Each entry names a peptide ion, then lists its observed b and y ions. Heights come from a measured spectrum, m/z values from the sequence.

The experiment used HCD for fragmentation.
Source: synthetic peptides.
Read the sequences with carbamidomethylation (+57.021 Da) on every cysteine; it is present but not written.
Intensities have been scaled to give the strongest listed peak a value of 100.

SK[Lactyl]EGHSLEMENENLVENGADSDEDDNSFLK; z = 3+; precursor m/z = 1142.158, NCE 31
#1 add_peak(147.113, 22) (y1)
#2 add_peak(204.136, 1) (y3^2)
#3 add_peak(260.197, 17) (y2)
#4 add_peak(288.155, 14) (b2)
#5 add_peak(406.201, 1) (b7^2)
#6 add_peak(407.265, 13) (y3)
#7 add_peak(417.198, 8) (b3)
#8 add_peak(470.722, 1) (b8^2)
#9 add_peak(474.219, 3) (b4)
#10 add_peak(494.297, 14) (y4)
#11 add_peak(536.242, 1) (b9^2)
#12 add_peak(600.764, 9) (b10^2)
#13 add_peak(608.340, 22) (y5)
#14 add_peak(611.278, 13) (b5)
#15 add_peak(642.765, 2) (y11^2)
#16 add_peak(657.785, 18) (b11^2)
#17 add_peak(678.284, 1) (y12^2)
#18 add_peak(698.310, 9) (b6)
#19 add_peak(722.306, 35) (b12^2)
#20 add_peak(723.367, 12) (y6)
#21 add_peak(763.816, 5) (y14^2)
#22 add_peak(779.328, 55) (b13^2)
#23 add_peak(811.394, 13) (b7)
#24 add_peak(828.337, 3) (y15^2)
#25 add_peak(835.870, 100) (b14^2)
#26 add_peak(838.394, 9) (y7)
#27 add_peak(885.404, 5) (b15^2)
#28 add_peak(940.437, 35) (b8)
#29 add_peak(949.925, 1) (b16^2)
#30 add_peak(967.437, 16) (y8)
#31 add_peak(1035.458, 7) (b18^2)
#32 add_peak(1071.478, 39) (b9)
#33 add_peak(1082.464, 23) (y9)
#34 add_peak(1169.496, 23) (y10)
#35 add_peak(1200.520, 27) (b10)
#36 add_peak(1229.519, 2) (b22^2)
#37 add_peak(1284.523, 43) (y11)
#38 add_peak(1307.540, 5) (y23^2)
#39 add_peak(1314.563, 11) (b11)
#40 add_peak(1355.560, 25) (y12)
#41 add_peak(1412.581, 14) (y13)
#42 add_peak(1443.606, 11) (b12)
#43 add_peak(1509.605, 12) (b27^2)
#44 add_peak(1526.624, 36) (y14)
#45 add_peak(1557.649, 13) (b13)
#46 add_peak(1639.681, 12) (b29^2)
#47 add_peak(1655.667, 44) (y15)
#48 add_peak(1670.733, 14) (b14)
#49 add_peak(1754.735, 13) (y16)
#50 add_peak(1769.801, 5) (b15)
#51 add_peak(1867.819, 4) (y17)
#52 add_peak(1898.844, 10) (b16)
#53 add_peak(1981.862, 2) (y18)

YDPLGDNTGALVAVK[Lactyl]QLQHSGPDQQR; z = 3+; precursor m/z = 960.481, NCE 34
#1 add_peak(175.119, 74) (y1)
#2 add_peak(279.098, 31) (b2)
#3 add_peak(303.178, 13) (y2)
#4 add_peak(376.150, 27) (b3)
#5 add_peak(431.236, 58) (y3)
#6 add_peak(462.718, 13) (y8^2)
#7 add_peak(643.316, 23) (y5)
#8 add_peak(700.337, 65) (y6)
#9 add_peak(787.369, 63) (y7)
#10 add_peak(832.429, 34) (y14^2)
#11 add_peak(881.963, 23) (y15^2)
#12 add_peak(924.428, 100) (y8)
#13 add_peak(938.505, 42) (y16^2)
#14 add_peak(1002.535, 55) (y18^2)
#15 add_peak(1052.487, 40) (y9)
#16 add_peak(1053.059, 21) (y19^2)
#17 add_peak(1110.080, 30) (y20^2)
#18 add_peak(1165.571, 52) (y10)
#19 add_peak(1167.590, 26) (b22^2)
#20 add_peak(1167.594, 26) (y21^2)
#21 add_peak(1196.104, 84) (y22^2)
#22 add_peak(1293.629, 38) (y11)
#23 add_peak(1493.745, 49) (y12)
#24 add_peak(1592.814, 23) (y13)
#25 add_peak(1663.851, 35) (y14)

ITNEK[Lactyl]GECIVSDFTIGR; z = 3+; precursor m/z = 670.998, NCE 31
#1 add_peak(175.119, 28) (y1)
#2 add_peak(215.139, 9) (b2)
#3 add_peak(223.640, 1) (y4^2)
#4 add_peak(232.140, 13) (y2)
#5 add_peak(329.674, 1) (b5^2)
#6 add_peak(345.224, 13) (y3)
#7 add_peak(398.203, 1) (y7^2)
#8 add_peak(422.706, 7) (b7^2)
#9 add_peak(446.272, 19) (y4)
#10 add_peak(447.738, 1) (y8^2)
#11 add_peak(458.225, 11) (b4)
#12 add_peak(504.280, 1) (y9^2)
#13 add_peak(593.341, 37) (y5)
#14 add_peak(658.341, 18) (b5)
#15 add_peak(677.327, 1) (y12^2)
#16 add_peak(708.367, 26) (y6)
#17 add_peak(715.362, 5) (b6)
#18 add_peak(795.400, 100) (y7)
#19 add_peak(841.906, 1) (y14^2)
#20 add_peak(844.405, 10) (b7)
#21 add_peak(894.468, 48) (y8)
#22 add_peak(898.928, 1) (y15^2)
#23 add_peak(918.938, 1) (b16^2)
#24 add_peak(1007.552, 8) (y9)
#25 add_peak(1117.519, 1) (b9)
#26 add_peak(1167.583, 1) (y10)
#27 add_peak(1303.620, 1) (b11)

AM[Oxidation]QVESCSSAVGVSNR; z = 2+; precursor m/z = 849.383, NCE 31
#1 add_peak(175.119, 16) (y1)
#2 add_peak(219.080, 100) (b2)
#3 add_peak(347.138, 64) (b3)
#4 add_peak(376.194, 9) (y3)
#5 add_peak(446.207, 49) (b4)
#6 add_peak(475.262, 13) (y4)
#7 add_peak(532.284, 74) (y5)
#8 add_peak(631.352, 23) (y6)
#9 add_peak(662.281, 8) (b6)
#10 add_peak(702.389, 41) (y7)
#11 add_peak(789.421, 35) (y8)
#12 add_peak(876.453, 37) (y9)
#13 add_peak(1223.503, 3) (b12)

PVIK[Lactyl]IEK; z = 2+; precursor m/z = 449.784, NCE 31
#1 add_peak(147.113, 26) (y1)
#2 add_peak(197.128, 49) (b2)
#3 add_peak(276.155, 6) (y2)
#4 add_peak(295.181, 1) (y4^2)
#5 add_peak(310.213, 5) (b3)
#6 add_peak(351.723, 1) (y5^2)
#7 add_peak(389.239, 20) (y3)
#8 add_peak(401.258, 1) (y6^2)
#9 add_peak(510.329, 19) (b4)
#10 add_peak(589.356, 22) (y4)
#11 add_peak(623.413, 7) (b5)
#12 add_peak(702.440, 100) (y5)
#13 add_peak(752.455, 5) (b6)
#14 add_peak(801.508, 46) (y6)

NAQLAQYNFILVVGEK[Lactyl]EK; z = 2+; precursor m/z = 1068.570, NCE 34
#1 add_peak(147.113, 22) (y1)
#2 add_peak(186.087, 20) (b2)
#3 add_peak(314.146, 100) (b3)
#4 add_peak(427.230, 25) (b4)
#5 add_peak(476.271, 33) (y3)
#6 add_peak(498.267, 17) (b5)
#7 add_peak(605.314, 10) (y4)
#8 add_peak(662.336, 84) (y5)
#9 add_peak(761.404, 74) (y6)
#10 add_peak(789.389, 6) (b7)
#11 add_peak(860.472, 45) (y7)
#12 add_peak(973.556, 39) (y8)
#13 add_peak(1086.641, 26) (y9)
#14 add_peak(1233.709, 18) (y10)
#15 add_peak(1347.752, 22) (y11)
#16 add_peak(1510.815, 33) (y12)
#17 add_peak(1638.874, 10) (y13)
#18 add_peak(1709.911, 14) (y14)

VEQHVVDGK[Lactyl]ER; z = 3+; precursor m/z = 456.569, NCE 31
#1 add_peak(175.119, 28) (y1)
#2 add_peak(229.118, 35) (b2)
#3 add_peak(247.622, 6) (b4^2)
#4 add_peak(252.642, 2) (y3^2)
#5 add_peak(281.153, 4) (y4^2)
#6 add_peak(297.156, 13) (b5^2)
#7 add_peak(304.162, 15) (y2)
#8 add_peak(338.667, 1) (y5^2)
#9 add_peak(357.177, 4) (b3)
#10 add_peak(494.236, 49) (b4)
#11 add_peak(504.278, 5) (y3)
#12 add_peak(506.265, 47) (y8^2)
#13 add_peak(561.299, 100) (y4)
#14 add_peak(570.294, 6) (y9^2)
#15 add_peak(593.304, 25) (b5)
#16 add_peak(634.815, 30) (y10^2)
#17 add_peak(676.326, 83) (y5)
#18 add_peak(692.373, 3) (b6)
#19 add_peak(775.394, 89) (y6)
#20 add_peak(864.421, 1) (b8)
#21 add_peak(874.463, 39) (y7)
#22 add_peak(1011.522, 11) (y8)

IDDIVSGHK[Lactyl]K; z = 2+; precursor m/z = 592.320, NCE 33
#1 add_peak(147.113, 5) (y1)
#2 add_peak(229.118, 27) (b2)
#3 add_peak(314.674, 1) (y5^2)
#4 add_peak(344.145, 100) (b3)
#5 add_peak(347.229, 22) (y2)
#6 add_peak(364.208, 4) (y6^2)
#7 add_peak(420.751, 3) (y7^2)
#8 add_peak(457.229, 9) (b4)
#9 add_peak(478.264, 8) (y8^2)
#10 add_peak(484.288, 13) (y3)
#11 add_peak(535.777, 11) (y9^2)
#12 add_peak(541.309, 21) (y4)
#13 add_peak(556.298, 1) (b5)
#14 add_peak(628.341, 80) (y5)
#15 add_peak(700.351, 1) (b7)
#16 add_peak(727.410, 85) (y6)
#17 add_peak(837.410, 2) (b8)
#18 add_peak(840.494, 18) (y7)
#19 add_peak(955.521, 36) (y8)
#20 add_peak(1037.526, 1) (b9)
#21 add_peak(1070.548, 44) (y9)